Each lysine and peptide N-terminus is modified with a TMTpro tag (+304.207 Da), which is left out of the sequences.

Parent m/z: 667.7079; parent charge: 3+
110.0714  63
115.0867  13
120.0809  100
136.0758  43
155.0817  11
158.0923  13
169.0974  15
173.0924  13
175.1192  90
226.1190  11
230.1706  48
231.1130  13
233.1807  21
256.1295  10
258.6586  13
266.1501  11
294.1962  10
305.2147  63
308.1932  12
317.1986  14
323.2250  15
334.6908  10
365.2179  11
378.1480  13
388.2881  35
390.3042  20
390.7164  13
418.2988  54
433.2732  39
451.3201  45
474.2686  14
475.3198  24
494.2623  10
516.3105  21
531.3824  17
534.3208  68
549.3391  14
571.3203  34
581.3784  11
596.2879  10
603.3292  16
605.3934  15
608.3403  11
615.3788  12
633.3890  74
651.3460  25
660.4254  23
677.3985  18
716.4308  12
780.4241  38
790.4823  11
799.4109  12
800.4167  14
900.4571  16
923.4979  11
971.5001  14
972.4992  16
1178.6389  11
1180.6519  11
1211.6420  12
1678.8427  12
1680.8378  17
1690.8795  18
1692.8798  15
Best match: LMQLMESEQKR (99%)
Mods: only the fixed ones
Precursor error: -1.3 ppm
Matched intensity: 20%
Cleavages seen: 5 of 10
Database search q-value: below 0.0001
Measured neutral mass: 2000.102 Da
Residues the ladder does not order: M5-K10
Interpreted peaks: 158.0923: y1-NH3, 175.1192: y1, 305.2147: intact tag, 390.3042: a1, 418.2988: b1, 549.3391: b2, 677.3985: b3, 790.4823: b4, 1211.6420: y7

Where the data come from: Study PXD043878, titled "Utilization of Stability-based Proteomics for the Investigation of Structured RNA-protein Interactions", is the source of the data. The sample originates from Homo sapiens. The digestion used trypsin. Fragmentation by HCD; spectra measured on Orbitrap Exploris 480.